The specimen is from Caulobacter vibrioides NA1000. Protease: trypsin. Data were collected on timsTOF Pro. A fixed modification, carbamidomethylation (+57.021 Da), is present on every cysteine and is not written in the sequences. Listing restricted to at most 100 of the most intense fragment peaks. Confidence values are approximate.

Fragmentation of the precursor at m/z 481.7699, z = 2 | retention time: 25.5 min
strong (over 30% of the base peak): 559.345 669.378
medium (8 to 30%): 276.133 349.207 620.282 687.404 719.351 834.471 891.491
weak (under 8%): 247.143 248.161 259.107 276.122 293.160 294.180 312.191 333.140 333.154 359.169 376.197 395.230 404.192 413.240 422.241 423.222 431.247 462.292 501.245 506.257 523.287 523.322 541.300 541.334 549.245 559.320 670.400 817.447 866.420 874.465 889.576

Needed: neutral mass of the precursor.
961.525 Da [(m/z − 1.00728) × 2].

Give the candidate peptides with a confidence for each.
1) AGFQPLTTK (confident)

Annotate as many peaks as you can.
y2 = 248.161, b3 = 276.133, int(PLT-H2O) = 294.180, int(PLT) = 312.191, int(GFQ) = 333.154, y3 = 349.207, a4 = 376.197, b4 = 404.192, int(PLTT) = 413.240, y4 = 462.292, b5 = 501.245, y5-H2O = 541.334, y5 = 559.345, y6 = 687.404, y7-NH3 = 817.447, y7 = 834.471, y8-NH3 = 874.465, y8 = 891.491

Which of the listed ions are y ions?
y2, y3, y4, y5, y6, y7 and y8.

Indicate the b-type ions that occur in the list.
b3, b4 and b5.

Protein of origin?
ATP synthase subunit delta (atpH, B8H5I3), residues 73 to 81.